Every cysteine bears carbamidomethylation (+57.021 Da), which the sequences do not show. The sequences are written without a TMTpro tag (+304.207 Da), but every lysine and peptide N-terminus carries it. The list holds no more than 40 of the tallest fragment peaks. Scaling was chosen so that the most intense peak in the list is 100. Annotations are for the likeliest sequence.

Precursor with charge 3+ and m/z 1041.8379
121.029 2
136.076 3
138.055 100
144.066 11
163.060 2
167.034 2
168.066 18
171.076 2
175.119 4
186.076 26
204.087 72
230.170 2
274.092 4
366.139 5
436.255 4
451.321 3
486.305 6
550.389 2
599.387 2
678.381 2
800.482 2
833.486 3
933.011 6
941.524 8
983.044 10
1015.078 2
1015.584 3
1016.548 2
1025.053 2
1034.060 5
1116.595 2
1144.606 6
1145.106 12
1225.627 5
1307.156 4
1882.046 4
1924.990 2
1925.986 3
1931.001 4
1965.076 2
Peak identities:
ion	m/z
y1	175.119
y4	486.305
y5	599.387
y7	833.486
b1	436.255
b3	678.381
y9-H2O	1015.584
HexNAc fragment	138.055
HexNAc fragment	144.066
HexNAc-2H2O	168.066
HexNAc-H2O	186.076
HexNAc	204.087
HexHexNAc	366.139
Y0 2+	941.524
Y2 2+	1144.606
Y3 2+	1225.627
Y0	1882.046
Y2 2+ M+1	1145.106
Candidates, best first:
  MIENGSLSFLPTLR, glycosylated (about 1241 Da of glycan, composition uncertain) - 90%

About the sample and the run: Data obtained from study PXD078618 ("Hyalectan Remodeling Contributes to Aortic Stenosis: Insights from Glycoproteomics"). The sample material stems from Homo sapiens. Guanidine HCl extracts of valve leaflets; reduction, alkylation, trypsin/LysC digestion, C18 cleanup, TMTpro 16plex labelling, HILIC-Z glycopeptide enrichment into 16 fractions; nanoLC C18 on Orbitrap Ascend with HCD-alt-EThcD. Conditions of this sample: material: aortic valve leaflet; extract: guanidine HCl extract, glycopeptide enriched (HILIC-Z); multiplexed groups: control valve, noncalcified and calcified regions of diseased valve, pooled reference. enzyme=trypsin. Fragmentation: HCD; instrument: Orbitrap Ascend.